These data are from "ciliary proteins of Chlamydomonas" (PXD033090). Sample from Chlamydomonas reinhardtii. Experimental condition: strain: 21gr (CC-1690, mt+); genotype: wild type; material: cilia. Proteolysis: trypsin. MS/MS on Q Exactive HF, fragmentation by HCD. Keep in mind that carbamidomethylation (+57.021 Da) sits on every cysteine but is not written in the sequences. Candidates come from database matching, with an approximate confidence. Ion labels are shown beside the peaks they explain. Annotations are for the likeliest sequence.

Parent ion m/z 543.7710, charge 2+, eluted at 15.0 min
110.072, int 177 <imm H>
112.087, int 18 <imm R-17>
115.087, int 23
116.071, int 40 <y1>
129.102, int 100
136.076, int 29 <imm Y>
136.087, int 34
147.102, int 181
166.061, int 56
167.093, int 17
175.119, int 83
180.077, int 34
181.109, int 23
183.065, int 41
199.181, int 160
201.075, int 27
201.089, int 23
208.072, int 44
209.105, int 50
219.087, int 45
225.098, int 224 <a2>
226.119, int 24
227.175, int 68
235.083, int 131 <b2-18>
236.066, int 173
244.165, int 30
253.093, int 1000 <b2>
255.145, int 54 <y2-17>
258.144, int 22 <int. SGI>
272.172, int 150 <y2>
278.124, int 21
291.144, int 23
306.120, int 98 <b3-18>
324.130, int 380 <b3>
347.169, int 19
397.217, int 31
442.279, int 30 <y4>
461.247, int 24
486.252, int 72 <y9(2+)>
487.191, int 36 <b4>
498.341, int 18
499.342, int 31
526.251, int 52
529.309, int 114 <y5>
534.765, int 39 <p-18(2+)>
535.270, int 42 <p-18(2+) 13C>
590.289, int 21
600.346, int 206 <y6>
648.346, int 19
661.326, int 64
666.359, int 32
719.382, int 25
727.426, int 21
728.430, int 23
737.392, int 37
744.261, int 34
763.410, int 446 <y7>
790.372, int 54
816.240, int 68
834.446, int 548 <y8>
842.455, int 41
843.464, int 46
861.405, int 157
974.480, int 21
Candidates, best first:
  DHAYASGIRP (confident)
Theoretical neutral mass: 1085.5254 Da; Share of listed intensity explained: 65%; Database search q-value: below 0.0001; Order not shown by the fragments: G7-I8